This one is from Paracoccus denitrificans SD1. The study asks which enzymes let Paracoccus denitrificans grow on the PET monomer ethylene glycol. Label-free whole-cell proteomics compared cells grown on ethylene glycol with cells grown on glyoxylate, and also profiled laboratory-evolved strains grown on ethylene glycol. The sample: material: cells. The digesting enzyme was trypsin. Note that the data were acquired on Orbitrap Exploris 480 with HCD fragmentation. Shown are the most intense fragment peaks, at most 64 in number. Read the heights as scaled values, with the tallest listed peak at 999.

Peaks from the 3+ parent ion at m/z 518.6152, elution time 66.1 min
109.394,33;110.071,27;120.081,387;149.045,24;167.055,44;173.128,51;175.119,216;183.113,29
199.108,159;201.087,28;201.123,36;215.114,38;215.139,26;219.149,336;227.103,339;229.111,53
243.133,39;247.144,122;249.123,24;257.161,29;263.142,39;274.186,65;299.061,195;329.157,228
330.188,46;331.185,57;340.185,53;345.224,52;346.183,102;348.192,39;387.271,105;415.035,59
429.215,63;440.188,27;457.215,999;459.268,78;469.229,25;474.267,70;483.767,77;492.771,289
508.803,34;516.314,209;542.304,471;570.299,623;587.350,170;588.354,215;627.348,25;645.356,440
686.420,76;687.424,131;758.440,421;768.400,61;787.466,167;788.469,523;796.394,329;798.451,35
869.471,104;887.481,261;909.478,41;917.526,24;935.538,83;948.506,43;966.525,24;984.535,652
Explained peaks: 175.119 y1, 274.186 y2, 387.271 y3, 516.314 y4, 645.356 y5, 758.440 y6, 887.481 y7, 984.535 y8, 492.771 y8(2+), 329.157 b3, 457.215 b4, 229.111 b4(2+), 570.299 b5, 796.394 b7, 909.478 b8, 257.161 y2-NH3, 627.348 y5-H2O, 869.471 y7-H2O, 966.525 y8-H2O, 483.767 y8-H2O(2+), 440.188 b4-NH3, 542.304 a5, 768.400 a7, 199.108 PE-CO internal, 215.139 EI-CO internal, 227.103 PE internal, 243.133 EI internal, 340.185 IPE internal, 469.229 PEIE internal
What it could be:
1. RGDQIPEIEELVR (0.99)
Precursor mass error: +1.8 ppm; Explained intensity: 65%; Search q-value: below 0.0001; Taxon: Paracoccus denitrificans